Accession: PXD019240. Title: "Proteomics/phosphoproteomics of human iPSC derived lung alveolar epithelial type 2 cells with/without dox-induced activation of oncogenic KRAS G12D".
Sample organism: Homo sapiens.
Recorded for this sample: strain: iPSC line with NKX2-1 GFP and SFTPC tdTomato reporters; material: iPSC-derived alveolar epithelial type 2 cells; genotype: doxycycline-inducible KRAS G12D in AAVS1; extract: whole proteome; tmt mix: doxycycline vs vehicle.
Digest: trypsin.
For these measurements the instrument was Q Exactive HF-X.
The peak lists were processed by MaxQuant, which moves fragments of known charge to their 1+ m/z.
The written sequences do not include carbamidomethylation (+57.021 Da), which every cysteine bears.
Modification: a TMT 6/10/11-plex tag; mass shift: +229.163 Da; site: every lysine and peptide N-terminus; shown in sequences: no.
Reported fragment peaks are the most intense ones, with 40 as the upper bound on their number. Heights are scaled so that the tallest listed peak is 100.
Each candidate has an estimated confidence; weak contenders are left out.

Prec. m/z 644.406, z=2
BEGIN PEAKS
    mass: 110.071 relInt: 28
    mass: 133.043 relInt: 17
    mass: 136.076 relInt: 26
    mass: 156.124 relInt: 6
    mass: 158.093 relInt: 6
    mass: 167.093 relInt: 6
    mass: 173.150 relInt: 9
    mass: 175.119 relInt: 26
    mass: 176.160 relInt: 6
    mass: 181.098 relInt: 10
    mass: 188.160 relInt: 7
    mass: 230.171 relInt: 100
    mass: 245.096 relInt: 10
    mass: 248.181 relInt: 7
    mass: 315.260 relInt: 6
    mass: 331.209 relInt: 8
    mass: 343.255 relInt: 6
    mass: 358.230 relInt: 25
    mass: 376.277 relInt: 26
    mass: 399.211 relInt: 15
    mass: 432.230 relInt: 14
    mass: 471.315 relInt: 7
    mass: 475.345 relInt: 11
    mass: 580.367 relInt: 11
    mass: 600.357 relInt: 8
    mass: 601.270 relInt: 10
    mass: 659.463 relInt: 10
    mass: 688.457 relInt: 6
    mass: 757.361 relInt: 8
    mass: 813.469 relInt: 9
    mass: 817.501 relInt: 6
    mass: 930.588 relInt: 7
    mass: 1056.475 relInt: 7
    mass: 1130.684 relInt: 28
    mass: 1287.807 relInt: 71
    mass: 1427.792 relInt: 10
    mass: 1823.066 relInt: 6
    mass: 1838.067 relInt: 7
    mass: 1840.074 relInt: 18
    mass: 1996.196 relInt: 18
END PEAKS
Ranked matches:
* QIENVVK: 98%
Modifications: only the fixed ones; Formula: C52[13C]8H104N12[15N]2O16; Calculated mass: 1286.7964 Da; Intensity explained: 44%; Bond coverage: 5 of 6; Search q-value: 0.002; From protein: ATP synthase subunit C lysine N-methyltransferase (ATPSCKMT, Q6P4H8); Residues: 77-83
Explained peaks: 230.171 = cleaved tag; 358.230 = b1; 376.277 = y1; 471.315 = b2; 475.345 = y2; 600.357 = b3; 688.457 = y4; 813.469 = b5; 817.501 = y5; 930.588 = y6; 1287.807 = precursor